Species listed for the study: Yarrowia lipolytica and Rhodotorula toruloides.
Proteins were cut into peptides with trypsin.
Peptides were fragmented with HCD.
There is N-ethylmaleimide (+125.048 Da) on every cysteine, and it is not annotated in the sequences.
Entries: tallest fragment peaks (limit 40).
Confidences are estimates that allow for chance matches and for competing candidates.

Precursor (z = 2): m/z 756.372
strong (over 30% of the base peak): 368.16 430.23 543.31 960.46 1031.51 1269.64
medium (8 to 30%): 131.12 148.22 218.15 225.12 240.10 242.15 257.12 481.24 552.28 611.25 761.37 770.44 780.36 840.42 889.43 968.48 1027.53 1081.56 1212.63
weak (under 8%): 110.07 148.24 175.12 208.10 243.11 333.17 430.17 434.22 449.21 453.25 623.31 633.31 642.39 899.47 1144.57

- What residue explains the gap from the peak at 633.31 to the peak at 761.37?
  For a gap of 128.06, the match is glutamine (Q), with residue mass 128.06.

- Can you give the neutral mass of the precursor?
  First m/z − 1.00728, then × 2: 1510.729 Da.

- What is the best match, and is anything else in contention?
  (pyro)-QQQLAAQQQAQMR
Confidence in the match: 0.99

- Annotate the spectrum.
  {"y1": 175.12, "y3": 434.22, "y5": 633.31, "y6": 761.37, "y7": 889.43, "y8": 960.46, "y9": 1031.51, "b2": 240.10, "b3": 368.16, "b4": 481.24, "b5": 552.28, "b6": 623.31}

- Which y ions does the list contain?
  y1, y3, y5, y6, y7, y8 and y9.